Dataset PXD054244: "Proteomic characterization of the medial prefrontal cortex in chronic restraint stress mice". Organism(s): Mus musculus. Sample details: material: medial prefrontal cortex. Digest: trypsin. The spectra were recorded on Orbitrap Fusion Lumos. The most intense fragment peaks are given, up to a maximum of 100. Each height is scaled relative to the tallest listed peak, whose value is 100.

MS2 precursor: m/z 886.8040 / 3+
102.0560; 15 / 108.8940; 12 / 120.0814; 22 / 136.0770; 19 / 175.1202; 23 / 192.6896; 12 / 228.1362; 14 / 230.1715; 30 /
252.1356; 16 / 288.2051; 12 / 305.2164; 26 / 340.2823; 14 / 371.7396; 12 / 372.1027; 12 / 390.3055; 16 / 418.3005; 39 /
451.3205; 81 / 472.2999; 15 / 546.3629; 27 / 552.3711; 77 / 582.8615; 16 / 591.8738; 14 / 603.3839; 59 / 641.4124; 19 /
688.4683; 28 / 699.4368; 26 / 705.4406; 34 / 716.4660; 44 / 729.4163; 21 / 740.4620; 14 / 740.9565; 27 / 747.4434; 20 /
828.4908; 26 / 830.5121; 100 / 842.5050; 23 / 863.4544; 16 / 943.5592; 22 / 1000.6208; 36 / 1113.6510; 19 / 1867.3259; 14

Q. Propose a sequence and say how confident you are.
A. (tmtpro)-LQGINLGLEDDDGADEFTK(tmtpro)
Certainty: near certain

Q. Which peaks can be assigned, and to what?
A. 451.32 y1, 552.37 y2, 699.44 y3, 828.49 y4, 418.30 b1, 546.36 b2, 603.38 b3, 716.47 b4, 830.51 b5, 1000.62 b7, 390.31 a1, 688.47 a4, 228.14 IN internal, 102.06 immonium E, 120.08 immonium F, 305.22 whole tag

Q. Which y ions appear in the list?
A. y1, y2, y3 and y4.

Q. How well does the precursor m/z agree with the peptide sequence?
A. Expected m/z 886.7967; deviation +8.3 ppm.